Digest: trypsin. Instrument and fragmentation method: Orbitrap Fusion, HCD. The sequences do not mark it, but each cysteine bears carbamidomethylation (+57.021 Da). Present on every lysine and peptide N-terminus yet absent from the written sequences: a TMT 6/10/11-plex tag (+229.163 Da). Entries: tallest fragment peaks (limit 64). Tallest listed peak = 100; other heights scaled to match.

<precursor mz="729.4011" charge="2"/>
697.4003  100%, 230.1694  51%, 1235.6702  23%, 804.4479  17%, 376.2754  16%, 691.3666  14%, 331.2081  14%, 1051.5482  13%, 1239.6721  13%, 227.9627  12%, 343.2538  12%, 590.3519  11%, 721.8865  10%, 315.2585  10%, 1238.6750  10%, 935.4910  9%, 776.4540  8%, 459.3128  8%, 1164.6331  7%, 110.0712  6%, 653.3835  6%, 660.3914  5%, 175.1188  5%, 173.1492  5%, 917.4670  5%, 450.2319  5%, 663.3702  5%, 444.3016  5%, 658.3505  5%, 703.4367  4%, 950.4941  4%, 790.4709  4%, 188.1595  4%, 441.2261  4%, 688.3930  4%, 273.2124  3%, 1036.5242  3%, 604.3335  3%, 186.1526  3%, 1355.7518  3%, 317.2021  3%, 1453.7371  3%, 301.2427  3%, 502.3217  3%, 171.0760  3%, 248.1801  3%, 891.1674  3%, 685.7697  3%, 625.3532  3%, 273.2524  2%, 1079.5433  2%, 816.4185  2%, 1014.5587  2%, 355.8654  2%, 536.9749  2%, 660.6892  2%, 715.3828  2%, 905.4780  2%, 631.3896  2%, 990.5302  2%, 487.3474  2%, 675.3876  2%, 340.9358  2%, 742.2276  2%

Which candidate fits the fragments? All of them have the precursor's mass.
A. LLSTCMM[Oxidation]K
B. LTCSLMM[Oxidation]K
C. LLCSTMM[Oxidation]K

Answer B: LTCSLMM[Oxidation]K.

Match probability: 95%
Ions assigned:
| m/z | ion |
|---|---|
| 230.1694 | tag ion |
| 315.2585 | a1 |
| 343.2538 | b1 |
| 376.2754 | y1 |
| 444.3016 | b2 |
| 459.3128 | y2-64 |
| 590.3519 | y3-64 |
| 604.3335 | b3 |
| 663.3702 | a4 |
| 691.3666 | b4 |
| 697.4003 | prec-64^2+ |
| 703.4367 | y4-64 |
| 776.4540 | a5 |
| 790.4709 | y5-64 |
| 804.4479 | b5 |
| 935.4910 | b6 |
| 950.4941 | y6-64 |
| 1051.5482 | y7-64 |